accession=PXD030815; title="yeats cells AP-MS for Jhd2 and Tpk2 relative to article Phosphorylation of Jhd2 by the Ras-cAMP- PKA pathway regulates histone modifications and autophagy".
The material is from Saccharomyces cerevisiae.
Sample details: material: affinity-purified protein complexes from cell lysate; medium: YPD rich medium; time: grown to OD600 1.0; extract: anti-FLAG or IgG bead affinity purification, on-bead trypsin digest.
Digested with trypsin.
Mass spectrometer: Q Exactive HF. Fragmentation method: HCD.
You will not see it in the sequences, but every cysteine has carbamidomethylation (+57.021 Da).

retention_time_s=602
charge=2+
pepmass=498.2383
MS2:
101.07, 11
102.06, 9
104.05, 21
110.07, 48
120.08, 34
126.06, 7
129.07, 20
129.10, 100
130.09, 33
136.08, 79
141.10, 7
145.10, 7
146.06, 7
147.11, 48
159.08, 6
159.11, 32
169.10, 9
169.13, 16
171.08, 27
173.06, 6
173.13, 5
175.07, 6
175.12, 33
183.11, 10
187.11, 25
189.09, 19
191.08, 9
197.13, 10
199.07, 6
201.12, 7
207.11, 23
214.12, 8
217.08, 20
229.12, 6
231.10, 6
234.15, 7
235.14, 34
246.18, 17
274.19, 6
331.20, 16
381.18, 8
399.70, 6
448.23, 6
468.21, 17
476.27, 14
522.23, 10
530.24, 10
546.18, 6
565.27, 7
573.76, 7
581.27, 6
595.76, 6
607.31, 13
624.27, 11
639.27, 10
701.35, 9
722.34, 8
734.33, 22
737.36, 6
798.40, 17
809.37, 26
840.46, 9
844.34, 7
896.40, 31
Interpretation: VSSDMTEVK
Chance of being right: 0.99
Formula: C40H70N10O17S
Precursor mass error: -2.1 ppm
Explained intensity: 36%
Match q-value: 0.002
Species: Saccharomyces cerevisiae
Neutral mass: 994.462 Da
Residues the ladder does not order: T6-E7
Peaks accounted for: y1-H2O+ (129.10), y1+ (147.11), y1-NH3+ (130.09), a2+ (159.11), y8+ (896.40), y7+ (809.37), b2+ (187.11), immonium M (104.05), y2+ (246.18), y4+ (476.27), y5+ (607.31), immonium E (102.06), b2-H2O+ (169.10), y6+ (722.34)